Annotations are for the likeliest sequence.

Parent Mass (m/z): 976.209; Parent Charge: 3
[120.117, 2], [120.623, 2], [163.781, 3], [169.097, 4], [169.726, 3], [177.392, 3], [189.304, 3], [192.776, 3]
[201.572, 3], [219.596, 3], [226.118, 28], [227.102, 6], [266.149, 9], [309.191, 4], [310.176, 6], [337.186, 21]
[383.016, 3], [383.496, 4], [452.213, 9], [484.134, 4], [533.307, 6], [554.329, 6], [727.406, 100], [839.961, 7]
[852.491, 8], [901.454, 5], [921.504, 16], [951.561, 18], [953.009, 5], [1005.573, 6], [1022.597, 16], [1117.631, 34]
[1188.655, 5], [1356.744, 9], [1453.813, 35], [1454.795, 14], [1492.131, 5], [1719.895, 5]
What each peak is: 310.176 is y2, 921.504 is y9, 1117.631 is y11, 1188.655 is y12, 1356.744 is y14, 1453.813 is y15, 727.406 is y15 2+, 839.961 is y17 2+, 953.009 is y19 2+, 852.491 is b9, 951.561 is b10, 1022.597 is b11, 1005.573 is b11-NH3, 169.097 is internal AP, 226.118 is internal PQ, 227.102 is internal PE, 266.149 is internal PPA, 337.186 is internal PPAA, 452.213 is internal PEPQ, 533.307 is internal PPAAPV
ID: ILAAQVAANVAPEPQPPAAPVPVTAGSVYK (0.90)
Modifications: none; Chemical formula: C134H216N34O39; From protein: Photosynthetic reaction center cytochrome c subunit (THSYN_31135, A0A2K8UIL7); Residues: 52-81; Protein's organism: Candidatus Thiodictyon

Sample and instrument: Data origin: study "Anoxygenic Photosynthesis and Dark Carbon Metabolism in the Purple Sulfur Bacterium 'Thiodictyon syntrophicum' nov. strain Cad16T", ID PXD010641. Source species: Candidatus Thiodictyon syntrophicum str. Cad16. The proteins underwent trypsin digestion. The instrument was Q Exactive, and the fragmentation method was HCD.